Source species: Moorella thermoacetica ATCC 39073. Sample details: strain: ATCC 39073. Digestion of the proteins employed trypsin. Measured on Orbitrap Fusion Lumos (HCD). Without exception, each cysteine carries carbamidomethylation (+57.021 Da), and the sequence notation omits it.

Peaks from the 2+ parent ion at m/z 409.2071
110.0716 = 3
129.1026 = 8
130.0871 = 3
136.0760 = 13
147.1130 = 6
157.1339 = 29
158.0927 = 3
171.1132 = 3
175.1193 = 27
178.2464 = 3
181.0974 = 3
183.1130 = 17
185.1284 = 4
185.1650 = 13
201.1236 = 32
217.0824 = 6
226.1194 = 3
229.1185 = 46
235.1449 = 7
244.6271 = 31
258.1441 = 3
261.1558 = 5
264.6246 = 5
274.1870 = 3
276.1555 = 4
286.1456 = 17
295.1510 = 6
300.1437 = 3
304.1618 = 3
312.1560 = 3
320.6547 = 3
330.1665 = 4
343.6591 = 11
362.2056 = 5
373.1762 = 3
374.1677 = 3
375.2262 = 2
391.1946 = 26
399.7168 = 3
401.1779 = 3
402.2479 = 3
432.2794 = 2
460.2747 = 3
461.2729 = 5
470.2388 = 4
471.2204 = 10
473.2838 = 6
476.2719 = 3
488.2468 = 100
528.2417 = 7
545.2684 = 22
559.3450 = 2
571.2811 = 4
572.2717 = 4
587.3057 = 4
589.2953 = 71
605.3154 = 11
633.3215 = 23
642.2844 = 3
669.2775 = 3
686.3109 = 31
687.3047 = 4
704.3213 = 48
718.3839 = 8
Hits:
#1 LDTPSER: very strong
Mods: none | Precursor error: +2.3 ppm | Share of listed intensity explained: 62% | Cleavages seen: 6 of 6 | Order not fixed by the main ion series: none
Fragment ions: 175.1193 (y1+), 304.1618 (y2+), 391.1946 (y3+), 488.2468 (y4+), 244.6271 (y4++), 589.2953 (y5+), 295.1510 (y5++), 704.3213 (y6+), 229.1185 (b2+), 330.1665 (b3+), 158.0927 (y1-NH3+), 374.1677 (y3-NH3+), 470.2388 (y4-H2O+), 471.2204 (y4-NH3+), 571.2811 (y5-H2O+), 572.2717 (y5-NH3+), 686.3109 (y6-H2O+), 343.6591 (y6-H2O++), 312.1560 (b3-H2O+), 201.1236 (a2+), 217.0824 (int. DT)